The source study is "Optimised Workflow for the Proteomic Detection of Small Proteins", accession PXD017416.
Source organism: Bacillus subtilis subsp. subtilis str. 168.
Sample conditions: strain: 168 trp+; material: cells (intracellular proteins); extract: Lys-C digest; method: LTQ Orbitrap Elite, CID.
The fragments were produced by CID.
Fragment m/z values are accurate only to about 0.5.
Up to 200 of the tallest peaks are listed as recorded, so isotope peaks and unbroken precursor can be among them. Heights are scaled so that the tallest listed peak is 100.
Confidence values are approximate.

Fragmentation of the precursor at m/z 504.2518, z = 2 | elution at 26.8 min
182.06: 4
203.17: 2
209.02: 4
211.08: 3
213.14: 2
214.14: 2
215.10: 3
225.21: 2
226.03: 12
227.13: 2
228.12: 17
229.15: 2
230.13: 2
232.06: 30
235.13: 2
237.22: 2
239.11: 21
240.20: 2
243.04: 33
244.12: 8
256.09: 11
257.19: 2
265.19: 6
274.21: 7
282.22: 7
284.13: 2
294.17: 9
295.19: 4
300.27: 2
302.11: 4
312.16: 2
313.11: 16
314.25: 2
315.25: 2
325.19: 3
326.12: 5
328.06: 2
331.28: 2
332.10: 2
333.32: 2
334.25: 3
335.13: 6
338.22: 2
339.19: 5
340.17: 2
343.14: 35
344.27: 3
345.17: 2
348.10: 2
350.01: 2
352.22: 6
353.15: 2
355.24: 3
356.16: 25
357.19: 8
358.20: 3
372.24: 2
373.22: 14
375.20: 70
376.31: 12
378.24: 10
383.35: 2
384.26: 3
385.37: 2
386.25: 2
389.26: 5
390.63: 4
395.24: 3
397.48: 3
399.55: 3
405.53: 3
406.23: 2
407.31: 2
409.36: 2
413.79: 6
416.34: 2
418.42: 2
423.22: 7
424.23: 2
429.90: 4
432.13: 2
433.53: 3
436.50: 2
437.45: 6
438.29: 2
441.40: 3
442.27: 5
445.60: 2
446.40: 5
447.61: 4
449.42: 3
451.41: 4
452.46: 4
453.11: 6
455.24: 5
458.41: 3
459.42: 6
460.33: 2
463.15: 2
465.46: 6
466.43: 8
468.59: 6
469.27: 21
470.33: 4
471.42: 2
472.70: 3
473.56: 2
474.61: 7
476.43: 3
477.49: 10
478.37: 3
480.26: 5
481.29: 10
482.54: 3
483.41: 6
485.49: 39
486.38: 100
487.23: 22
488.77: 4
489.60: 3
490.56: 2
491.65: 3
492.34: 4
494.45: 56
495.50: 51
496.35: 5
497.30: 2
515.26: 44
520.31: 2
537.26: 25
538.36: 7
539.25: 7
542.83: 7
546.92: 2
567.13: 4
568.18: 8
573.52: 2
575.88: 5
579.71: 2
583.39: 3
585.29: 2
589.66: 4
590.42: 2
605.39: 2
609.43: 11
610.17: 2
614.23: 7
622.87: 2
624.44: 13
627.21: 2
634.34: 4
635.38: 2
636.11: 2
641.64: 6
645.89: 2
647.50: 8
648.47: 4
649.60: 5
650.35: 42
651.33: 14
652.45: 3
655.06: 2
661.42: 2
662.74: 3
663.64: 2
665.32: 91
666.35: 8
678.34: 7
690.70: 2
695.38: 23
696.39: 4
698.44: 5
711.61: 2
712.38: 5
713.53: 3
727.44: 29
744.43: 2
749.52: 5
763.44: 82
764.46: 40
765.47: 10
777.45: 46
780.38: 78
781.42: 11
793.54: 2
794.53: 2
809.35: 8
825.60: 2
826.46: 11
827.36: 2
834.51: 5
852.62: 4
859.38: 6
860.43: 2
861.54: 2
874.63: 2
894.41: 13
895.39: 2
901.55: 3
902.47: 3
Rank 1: INDPVRMY
Conf.: near certain, 99%
Chemical formula: C44H70N12O13S
Error: -1.5 ppm
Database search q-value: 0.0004
From protein: RNA polymerase sigma factor SigA (sigA, P06224)
Precursor neutral mass: 1006.489 Da
Order not shown by the fragments: P4-V5
Fragment assignments: {"665.32": "y5", "780.38": "y6", "343.14": "b3", "695.38": "b6", "469.27": "y3", "228.12": "b2", "313.11": "y2", "894.41": "y7", "781.42": "y6 13C", "826.46": "b7", "809.35": "b7-NH3", "666.35": "y5 13C", "423.22": "b4-NH3", "678.34": "b6-NH3", "326.12": "b3-NH3", "182.06": "y1", "696.39": "b6 13C", "470.33": "y3 13C", "211.08": "b2-NH3", "424.23": "b4-NH3 13C", "827.36": "b7 13C", "895.39": "y7 13C"}